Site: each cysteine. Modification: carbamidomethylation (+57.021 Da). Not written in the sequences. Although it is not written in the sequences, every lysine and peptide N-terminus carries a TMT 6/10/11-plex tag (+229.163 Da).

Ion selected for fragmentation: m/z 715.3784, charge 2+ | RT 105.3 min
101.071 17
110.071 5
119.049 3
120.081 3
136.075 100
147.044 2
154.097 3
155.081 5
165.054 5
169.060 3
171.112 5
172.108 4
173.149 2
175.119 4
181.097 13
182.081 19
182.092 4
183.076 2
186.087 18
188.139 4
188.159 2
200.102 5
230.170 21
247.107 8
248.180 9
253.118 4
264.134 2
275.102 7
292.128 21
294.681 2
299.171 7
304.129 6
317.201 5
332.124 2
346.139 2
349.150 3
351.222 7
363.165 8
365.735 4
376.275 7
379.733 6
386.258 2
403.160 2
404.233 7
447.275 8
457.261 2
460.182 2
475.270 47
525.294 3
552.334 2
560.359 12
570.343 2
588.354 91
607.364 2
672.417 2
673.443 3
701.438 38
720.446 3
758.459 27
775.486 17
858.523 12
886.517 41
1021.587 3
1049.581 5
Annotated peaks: {"182.081": "y1 +Y", "253.118": "y2 +A", "317.201": "b1 +S", "404.233": "b2 +S", "475.270": "b3 +A", "588.354": "b4 +I", "701.438": "b5 +L", "758.459": "b6 +G", "886.517": "b7 +Q", "1049.581": "b8 +Y", "363.165": "y3-H2O", "457.261": "b3-H2O", "570.343": "b4-H2O", "447.275": "a3", "560.359": "a4", "673.443": "a5", "858.523": "a7", "1021.587": "a8", "171.112": "internal LG", "172.108": "internal QA-CO", "186.087": "internal GQ", "200.102": "internal QA", "264.134": "internal QY-CO", "292.128": "internal QY", "299.171": "internal LGQ", "349.150": "internal GQY", "101.071": "immonium Q", "136.075": "immonium Y", "230.170": "tag ion"}
Candidates: {"SSAILGQYQAY": 0.99}
PTMs: only the fixed ones
Monoisotopic mass: 1428.7452 Da
Intensity explained: 78%
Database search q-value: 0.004
Precursor neutral mass: 1428.742 Da
Specificity: one end was not made by the enzyme

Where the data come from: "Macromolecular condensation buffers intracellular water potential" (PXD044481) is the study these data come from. Organism(s): Mus musculus. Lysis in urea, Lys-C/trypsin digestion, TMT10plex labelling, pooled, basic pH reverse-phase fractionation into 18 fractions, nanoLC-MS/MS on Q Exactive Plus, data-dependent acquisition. Conditions of this sample: material: primary lung fibroblasts; tmt channels: control, hypoosmotic, hyperosmotic, low temperature, high temperature (duplicates) mixed in one run. Digested with trypsin. Fragmentation | HCD.